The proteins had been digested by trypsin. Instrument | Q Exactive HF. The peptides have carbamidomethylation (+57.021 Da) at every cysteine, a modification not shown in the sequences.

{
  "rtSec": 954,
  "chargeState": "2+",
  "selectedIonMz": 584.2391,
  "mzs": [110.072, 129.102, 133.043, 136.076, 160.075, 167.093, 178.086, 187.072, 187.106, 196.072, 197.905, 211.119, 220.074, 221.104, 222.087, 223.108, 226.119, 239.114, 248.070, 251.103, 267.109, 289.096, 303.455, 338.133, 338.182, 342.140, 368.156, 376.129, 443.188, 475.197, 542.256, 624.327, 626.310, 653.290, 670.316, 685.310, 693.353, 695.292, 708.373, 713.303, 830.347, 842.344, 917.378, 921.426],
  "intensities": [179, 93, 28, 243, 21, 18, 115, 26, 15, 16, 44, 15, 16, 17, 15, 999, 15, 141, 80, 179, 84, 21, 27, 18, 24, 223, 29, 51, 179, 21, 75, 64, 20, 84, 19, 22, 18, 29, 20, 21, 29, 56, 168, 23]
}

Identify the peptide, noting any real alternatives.
SYSCQVTHEG
Posterior probability: 99%
Competing matches: none

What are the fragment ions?
342.140 [y3]; 443.188 [y4]; 542.256 [y5]; 670.316 [y6]; 830.347 [y7]; 917.378 [y8]; 251.103 [b2]; 338.133 [b3]; 187.072 [y2-18]; 653.290 [y6-17]; 223.108 [a2]; 211.119 [internal TH-28]; 220.074 [internal SC-28]; 221.104 [internal TH-18]; 239.114 [internal TH]; 248.070 [internal SC]; 267.109 [internal HE]; 289.096 [internal CQ]; 338.182 [internal VTH]; 368.156 [internal THE]; 376.129 [internal SCQ]; 475.197 [internal SCQV]; 110.072 [immonium H]; 133.043 [immonium C(cam)]; 136.076 [immonium Y]